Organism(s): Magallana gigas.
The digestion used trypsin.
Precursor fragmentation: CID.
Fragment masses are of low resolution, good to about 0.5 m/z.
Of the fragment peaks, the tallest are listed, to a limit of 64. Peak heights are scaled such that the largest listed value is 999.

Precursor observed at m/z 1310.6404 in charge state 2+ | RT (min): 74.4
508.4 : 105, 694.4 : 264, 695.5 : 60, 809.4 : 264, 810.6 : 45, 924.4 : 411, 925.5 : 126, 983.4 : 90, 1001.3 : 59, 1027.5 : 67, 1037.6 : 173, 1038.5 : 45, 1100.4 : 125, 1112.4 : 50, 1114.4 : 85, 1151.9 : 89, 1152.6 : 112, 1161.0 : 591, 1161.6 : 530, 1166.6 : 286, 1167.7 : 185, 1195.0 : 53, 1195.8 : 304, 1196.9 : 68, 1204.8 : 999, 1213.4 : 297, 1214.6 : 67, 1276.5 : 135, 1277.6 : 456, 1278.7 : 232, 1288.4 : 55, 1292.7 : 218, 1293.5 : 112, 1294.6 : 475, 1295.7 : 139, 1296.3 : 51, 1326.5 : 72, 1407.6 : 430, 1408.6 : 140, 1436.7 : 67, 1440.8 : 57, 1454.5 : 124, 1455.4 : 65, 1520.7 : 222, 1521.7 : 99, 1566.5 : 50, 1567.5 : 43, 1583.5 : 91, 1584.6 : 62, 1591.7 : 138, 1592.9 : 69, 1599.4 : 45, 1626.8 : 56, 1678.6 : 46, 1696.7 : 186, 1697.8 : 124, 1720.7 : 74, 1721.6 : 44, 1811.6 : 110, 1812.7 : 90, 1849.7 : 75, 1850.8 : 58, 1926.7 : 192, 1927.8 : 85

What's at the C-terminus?
Arginine (R).

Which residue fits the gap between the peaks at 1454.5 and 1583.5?
The peaks are 129.0 apart, matching glutamate (E) with residue mass 129.0.

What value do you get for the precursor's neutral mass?
2619.266 Da, found by subtracting 1.00728 from the m/z and multiplying the difference by 2.

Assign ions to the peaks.
508.4 (y4) | 694.4 (y6 +GE) | 809.4 (y7 +D) | 924.4 (y8 +D) | 1037.6 (y9 +I) | 1166.6 (y10 +E) | 1294.6 (y11 +Q) | 1407.6 (y12 +I) | 1520.7 (y13 +L) | 1591.7 (y14 +A) | 1720.7 (y15 +E) | 1849.7 (y16 +E) | 1112.4 (y20 2+) | 1161.0 (y21 2+ +P) | 1204.8 (y22 2+ +S) | 1100.4 (b11) | 1213.4 (b12 +L) | 1326.5 (b13 +I) | 1454.5 (b14 +Q) | 1583.5 (b15 +E) | 1696.7 (b16 +I) | 1926.7 (b18 +DD) | 1276.5 (y11-H2O) | 1277.6 (y11-NH3) | 1151.9 (y21-H2O 2+) | 1436.7 (b14-H2O) | 1678.6 (b16-H2O) | 1001.3 (a10) | 1195.8 (y22-H2O 2+ or b12-H2O) | 695.5 (y6 isotope) | 810.6 (y7 isotope) | 925.5 (y8 isotope) | 1038.5 (y9 isotope) | 1167.7 (y10 isotope) | 1214.6 (b12 isotope) | 1278.7 (y11-NH3 isotope) | 1295.7 (y11 isotope) | 1408.6 (y12 isotope) | 1455.4 (b14 isotope) | 1521.7 (y13 isotope) | 1584.6 (b15 isotope) | 1592.9 (y14 isotope) | 1697.8 (b16 isotope) | 1721.6 (y15 isotope) | 1850.8 (y16 isotope) | 1927.8 (b18 isotope)

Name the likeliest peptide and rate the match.
VISPSGTEEEALIQEIDDGEYAVR
Match confidence: 99%

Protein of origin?
Filamin-C (CGI_10003521, K1PW06), residues 2742 to 2765 (shared; other genes: 2).

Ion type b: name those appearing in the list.
b11, b12, b13, b14, b15, b16 and b18.